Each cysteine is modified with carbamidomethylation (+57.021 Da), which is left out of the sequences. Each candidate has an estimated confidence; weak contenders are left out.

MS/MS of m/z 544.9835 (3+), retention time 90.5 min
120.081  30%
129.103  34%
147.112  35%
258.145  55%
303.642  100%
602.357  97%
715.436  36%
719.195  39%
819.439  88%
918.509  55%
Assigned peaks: 129.103: y1-H2O; 147.112: y1; 258.145: b3; 602.357: y5; 715.436: y6; 819.439: b8; 918.509: b9
Putative IDs:
1. SGLVHPLDVIDVLQK, probable
Mods: none
Calculated mass: 1631.9247 Da
Cleavages seen: 5 of 14
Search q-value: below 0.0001
Taxon: Streptococcus mutans
Observed mass: 1631.929 Da

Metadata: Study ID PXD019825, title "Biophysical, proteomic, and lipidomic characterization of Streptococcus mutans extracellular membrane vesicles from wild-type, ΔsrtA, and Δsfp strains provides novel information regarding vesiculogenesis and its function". The sample derives from Streptococcus mutans serotype C. Sample conditions: material: cytoplasmic membrane; medium: Terleckyj defined medium; genotype: sfp deletion. Proteins were subjected to digestion with trypsin. Spectra were acquired on Q Exactive HF.